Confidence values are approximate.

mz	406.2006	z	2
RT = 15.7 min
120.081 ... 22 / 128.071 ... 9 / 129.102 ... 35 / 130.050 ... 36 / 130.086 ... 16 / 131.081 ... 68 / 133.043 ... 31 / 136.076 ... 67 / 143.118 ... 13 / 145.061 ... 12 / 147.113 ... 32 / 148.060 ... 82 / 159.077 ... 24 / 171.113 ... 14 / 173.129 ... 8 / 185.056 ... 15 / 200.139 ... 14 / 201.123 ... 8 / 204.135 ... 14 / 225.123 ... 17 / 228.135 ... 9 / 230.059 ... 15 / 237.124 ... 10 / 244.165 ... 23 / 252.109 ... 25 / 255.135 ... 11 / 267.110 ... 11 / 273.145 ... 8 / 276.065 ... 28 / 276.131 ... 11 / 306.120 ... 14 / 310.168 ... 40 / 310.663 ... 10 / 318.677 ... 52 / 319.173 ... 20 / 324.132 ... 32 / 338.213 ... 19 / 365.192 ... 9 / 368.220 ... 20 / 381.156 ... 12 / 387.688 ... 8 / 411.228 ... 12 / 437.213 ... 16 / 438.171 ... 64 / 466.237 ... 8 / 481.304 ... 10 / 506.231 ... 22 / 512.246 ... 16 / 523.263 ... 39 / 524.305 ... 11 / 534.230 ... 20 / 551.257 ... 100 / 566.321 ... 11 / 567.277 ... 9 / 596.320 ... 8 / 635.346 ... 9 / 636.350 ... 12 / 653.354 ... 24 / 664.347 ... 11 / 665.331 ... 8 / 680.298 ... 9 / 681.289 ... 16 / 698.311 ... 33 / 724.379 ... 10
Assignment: LGEHNIE (prob. 98%)
Chemical formula: C34H54N10O13
Error: -0.7 ppm
Bond coverage: 6 of 6
Peptide ends: one end was not made by the enzyme
Order not shown by the fragments: none
Matched peaks:
120.081 ... 22 [n/a] / 128.071 ... 9 [n/a] / 129.102 ... 35 [n/a] / 130.050 ... 36 [y1-H2O] / 130.086 ... 16 [n/a] / 131.081 ... 68 [n/a] / 133.043 ... 31 [n/a] / 136.076 ... 67 [n/a] / 143.118 ... 13 [a2] / 145.061 ... 12 [n/a] / 147.113 ... 32 [n/a] / 148.060 ... 82 [y1] / 159.077 ... 24 [n/a] / 171.113 ... 14 [b2] / 173.129 ... 8 [n/a] / 185.056 ... 15 [n/a] / 200.139 ... 14 [n/a] / 201.123 ... 8 [n/a] / 204.135 ... 14 [n/a] / 225.123 ... 17 [n/a] / 228.135 ... 9 [n/a] / 230.059 ... 15 [n/a] / 237.124 ... 10 [n/a] / 244.165 ... 23 [n/a] / 252.109 ... 25 [n/a] / 255.135 ... 11 [n/a] / 267.110 ... 11 [n/a] / 273.145 ... 8 [n/a] / 276.065 ... 28 [n/a] / 276.131 ... 11 [b5²⁺] / 306.120 ... 14 [int. GEH-H2O] / 310.168 ... 40 [n/a] / 310.663 ... 10 [n/a] / 318.677 ... 52 [n/a] / 319.173 ... 20 [n/a] / 324.132 ... 32 [int. GEH] / 338.213 ... 19 [n/a] / 365.192 ... 9 [int. HNI] / 368.220 ... 20 [n/a] / 381.156 ... 12 [n/a] / 387.688 ... 8 [n/a] / 411.228 ... 12 [n/a] / 437.213 ... 16 [b4] / 438.171 ... 64 [int. GEHN] / 466.237 ... 8 [n/a] / 481.304 ... 10 [n/a] / 506.231 ... 22 [n/a] / 512.246 ... 16 [y4] / 523.263 ... 39 [a5] / 524.305 ... 11 [n/a] / 534.230 ... 20 [b5-NH3] / 551.257 ... 100 [b5] / 566.321 ... 11 [n/a] / 567.277 ... 9 [n/a] / 596.320 ... 8 [n/a] / 635.346 ... 9 [n/a] / 636.350 ... 12 [a6] / 653.354 ... 24 [n/a] / 664.347 ... 11 [b6] / 665.331 ... 8 [n/a] / 680.298 ... 9 [y6-H2O] / 681.289 ... 16 [y6-NH3] / 698.311 ... 33 [y6] / 724.379 ... 10 [n/a]

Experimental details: Organism(s): Homo sapiens. Protease for the digest: trypsin. The mass spectrometer used was Orbitrap Exploris 480, with HCD as the fragmentation method.